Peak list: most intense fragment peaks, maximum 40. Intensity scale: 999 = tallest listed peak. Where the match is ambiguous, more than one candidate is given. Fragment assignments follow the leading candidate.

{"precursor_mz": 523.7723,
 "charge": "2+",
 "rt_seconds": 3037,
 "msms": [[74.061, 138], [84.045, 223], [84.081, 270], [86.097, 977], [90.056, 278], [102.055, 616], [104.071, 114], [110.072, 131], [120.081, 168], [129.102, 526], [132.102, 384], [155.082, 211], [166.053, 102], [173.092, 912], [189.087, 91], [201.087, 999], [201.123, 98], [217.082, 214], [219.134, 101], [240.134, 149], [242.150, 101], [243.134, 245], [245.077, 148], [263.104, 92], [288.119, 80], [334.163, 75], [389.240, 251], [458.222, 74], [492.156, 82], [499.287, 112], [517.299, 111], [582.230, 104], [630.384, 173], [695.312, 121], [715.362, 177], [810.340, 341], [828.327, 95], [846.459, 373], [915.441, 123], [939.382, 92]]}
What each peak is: 84.045: immonium E-H2O | 84.081: immonium K-NH3 | 86.097: immonium L/I | 102.055: immonium E | 132.102: y1 | 173.092: a2 | 189.087: int. ES-CO | 201.087: b2 | 217.082: int. ES | 242.150: int. LQ | 243.134: y2-H2O | 288.119: b3 | 389.240: y3 | 458.222: b8(2+) | 499.287: y4-H2O | 517.299: y4 | 630.384: y5 | 846.459: y7 | 915.441: b8
Likeliest peptide: AESELQKEL
Assignment confidence: secure
Other contenders: -
Molecular formula: C44H75N11O18
Monoisotopic mass: 1045.5292 Da
Precursor mass error: +0.9 ppm
Cleavages seen: 6 of 8
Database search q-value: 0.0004
From protein: Protein DPCD (DPCD, Q9BVM2)
Residues: 179-187
Species: Homo sapiens
Neutral mass: 1045.530 Da

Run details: Sampled organism(s): Homo sapiens. Sample details: strain: HMy2.C1R transfected with HLA-B*40:02; material: B lymphoblastoid cells; extract: HLA class I-bound peptides (W6/32 immunoaffinity, acid elution). Protease digestion: not performed. Fragmentation: HCD; instrument: Q Exactive.